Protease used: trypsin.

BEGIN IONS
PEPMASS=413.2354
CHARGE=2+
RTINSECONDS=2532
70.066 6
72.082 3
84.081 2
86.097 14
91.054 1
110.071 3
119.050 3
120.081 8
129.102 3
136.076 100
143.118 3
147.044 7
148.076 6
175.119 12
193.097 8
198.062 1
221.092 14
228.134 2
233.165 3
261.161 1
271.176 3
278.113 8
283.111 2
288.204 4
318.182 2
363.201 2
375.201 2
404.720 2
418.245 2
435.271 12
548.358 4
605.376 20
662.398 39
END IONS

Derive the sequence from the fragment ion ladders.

The precursor, m/z 413.2354 with charge state 2+, has neutral mass 824.456 Da.

Here is the y series, read from the C-terminus and starting from water plus a proton (19.018):
y1 175.119: +156.101 = R
y2 288.204: +113.085 = L/I
y3 435.271: +147.067 = F
y4 548.358: +113.087 = L/I
y5 605.376: +57.018 = G
y6 662.398: +57.022 = G
Beyond the last y ion, up to the whole peptide (MH+): 163.07 = Y

The b series goes from the N-terminus, and its starting value is a proton (1.007):
b2 221.092: +220.085 = a gap (could be G + Y, in either order)
b3 278.113: +57.021 = G

matched_peptide = YGGLFIR; calculated_mass = 824.454 Da. Note that the steps do not separate L from I.

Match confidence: 99%
Interpreted peaks: 86.097 = imm(L/I) | 120.081 = imm(F) | 136.076 = imm(Y) | 175.119 = y1 | 193.097 = a2 | 221.092 = b2 | 228.134 = int. GGL | 233.165 = int. LF-CO | 261.161 = int. LF | 271.176 = y2-NH3 | 278.113 = b3 | 288.204 = y2 | 318.182 = int. GLF | 375.201 = int. GGLF | 404.720 = p-NH3++ | 418.245 = y3-NH3 | 435.271 = y3 | 548.358 = y4 | 605.376 = y5 | 662.398 = y6